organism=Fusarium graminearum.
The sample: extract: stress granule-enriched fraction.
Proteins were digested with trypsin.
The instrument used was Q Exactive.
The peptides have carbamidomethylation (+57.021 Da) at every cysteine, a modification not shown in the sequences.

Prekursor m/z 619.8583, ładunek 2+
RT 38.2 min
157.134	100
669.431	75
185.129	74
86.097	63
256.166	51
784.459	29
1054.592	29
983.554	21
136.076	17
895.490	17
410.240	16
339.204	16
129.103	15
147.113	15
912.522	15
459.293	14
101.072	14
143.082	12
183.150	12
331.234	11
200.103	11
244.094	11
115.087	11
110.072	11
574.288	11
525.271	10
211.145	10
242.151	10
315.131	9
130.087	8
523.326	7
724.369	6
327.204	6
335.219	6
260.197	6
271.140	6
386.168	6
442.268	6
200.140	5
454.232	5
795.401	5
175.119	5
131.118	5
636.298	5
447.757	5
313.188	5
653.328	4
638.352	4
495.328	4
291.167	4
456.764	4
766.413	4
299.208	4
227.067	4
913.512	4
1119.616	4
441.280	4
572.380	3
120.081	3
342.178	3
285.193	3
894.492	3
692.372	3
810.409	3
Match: AIAAQDPIQAIK (prob. 99%)
Modifications: none
Elemental formula: C55H95N15O17
Monoisotopic mass: 1237.7030 Da
Mass error: -0.8 ppm
Bond coverage: 10 of 11
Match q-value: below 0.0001
Source protein: Calnexin (FUG_LOCUS145561, A0A2H3FE63)
Protein positions: 476-487
Taxon: Gibberella zeae
Ion assignments: a2+ = 157.134, y6+ = 669.431, b2+ = 185.129, immonium L/I = 86.097, b3+ = 256.166, y7+ = 784.459, y10+ = 1054.592, y9+ = 983.554, y8-NH3+ = 895.490, int(PIQA) = 410.240, int(PIQ) = 339.204, y1-H2O+ = 129.103, y1+ = 147.113, y8+ = 912.522, y4+ = 459.293, immonium Q = 101.072, int(AA) = 143.082, int(PI-CO) = 183.150, y3+ = 331.234, int(AQ) = 200.103, int(QD) = 244.094, int(AA-CO) = 115.087, int(PI) = 211.145, int(IQ) = 242.151, int(AQD) = 315.131, y1-NH3+ = 130.087, int(PIQAI) = 523.326, b4+ = 327.204, y6++ = 335.219, y2+ = 260.197, int(AAQ) = 271.140, int(AAQD) = 386.168, y4-NH3+ = 442.268, int(QDPI) = 454.232, y8-H2O++ = 447.757, int(IQA) = 313.188, y8++ = 456.764, a4+ = 299.208, y4-H2O+ = 441.280, y5+ = 572.380